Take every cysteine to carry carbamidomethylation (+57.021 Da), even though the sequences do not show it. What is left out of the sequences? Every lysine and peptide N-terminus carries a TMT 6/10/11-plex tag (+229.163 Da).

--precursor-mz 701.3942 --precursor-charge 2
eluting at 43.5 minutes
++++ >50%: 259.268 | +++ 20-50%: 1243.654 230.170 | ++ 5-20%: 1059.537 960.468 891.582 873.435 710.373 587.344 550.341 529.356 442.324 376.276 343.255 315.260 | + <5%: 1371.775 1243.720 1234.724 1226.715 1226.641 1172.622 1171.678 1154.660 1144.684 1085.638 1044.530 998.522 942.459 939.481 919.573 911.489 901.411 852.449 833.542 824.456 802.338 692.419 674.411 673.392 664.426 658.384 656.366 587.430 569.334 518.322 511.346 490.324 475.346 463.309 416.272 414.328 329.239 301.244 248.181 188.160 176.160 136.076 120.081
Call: LVSYCSSK (confidence 0.99)
Modified residues: only the fixed ones
Calculated mass: 1400.7739 Da
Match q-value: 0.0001
Protein match: Fructose-1,6-bisphosphatase class 3 (fbp, Q45597)
Position in protein: 119-126
Protein's organism: Bacillus subtilis
Order not shown by the fragments: none
Matched peaks:
230.170 tag ion
343.255 b1
960.468 y6
1059.537 y7
315.260 a1
442.324 b2
376.276 y1
710.373 y4
873.435 y5
529.356 b3
550.341 y3
463.309 y2
852.449 b5
692.419 b4
664.426 a4
824.456 a5
414.328 a2
939.481 b6
674.411 b4-H2O
136.076 Y immonium
911.489 a6
511.346 b3-H2O
942.459 y6-H2O

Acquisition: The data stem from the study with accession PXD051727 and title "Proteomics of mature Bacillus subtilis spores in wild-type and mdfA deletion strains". The biological source of the sample is Bacillus subtilis PY79. Sample conditions: strain: PY79; material: mature spores; extract: high pH reversed-phase peptide fraction; fraction: 6. The protease used was trypsin. Measured on Orbitrap Fusion.